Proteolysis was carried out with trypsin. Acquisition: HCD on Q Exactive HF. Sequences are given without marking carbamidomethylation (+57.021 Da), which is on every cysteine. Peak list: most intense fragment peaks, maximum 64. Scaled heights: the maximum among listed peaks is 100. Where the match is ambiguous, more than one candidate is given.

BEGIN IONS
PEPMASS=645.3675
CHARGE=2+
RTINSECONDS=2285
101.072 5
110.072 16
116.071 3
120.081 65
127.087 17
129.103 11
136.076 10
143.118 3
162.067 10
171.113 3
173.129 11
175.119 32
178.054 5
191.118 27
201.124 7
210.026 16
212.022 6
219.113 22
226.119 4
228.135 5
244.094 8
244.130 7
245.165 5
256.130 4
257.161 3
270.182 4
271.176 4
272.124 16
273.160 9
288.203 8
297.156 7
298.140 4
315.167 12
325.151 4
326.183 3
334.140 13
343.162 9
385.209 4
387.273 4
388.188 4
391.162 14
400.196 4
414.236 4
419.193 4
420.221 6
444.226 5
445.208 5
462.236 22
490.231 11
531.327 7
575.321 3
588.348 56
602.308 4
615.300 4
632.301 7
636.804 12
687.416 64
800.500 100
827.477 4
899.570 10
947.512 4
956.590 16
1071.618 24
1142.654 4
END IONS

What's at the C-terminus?
Arginine, i.e. R.

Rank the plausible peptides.
FADGVIVGSAVVR (99%)

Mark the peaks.
y1 175.12 | y5 531.33 | y6 588.35 | y7 687.42 | y8 800.50 | y9 899.57 | y10 956.59 | y11 1071.62 | y12 1142.65 | b2 219.11 | b3 334.14 | b4 391.16 | b5 490.23 | y2-NH3 257.16 | a2 191.12 | a5 462.24 | AV-CO internal 143.12 | AV internal 171.11 | VGS-H2O internal 226.12 | ADG internal 244.09 | VGS internal 244.13 | GVI internal 270.18 | DGV internal 272.12 | VGSA internal 315.17 | ADGV internal 343.16 | DGVI internal 385.21 | imm(F) 120.08

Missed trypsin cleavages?
No.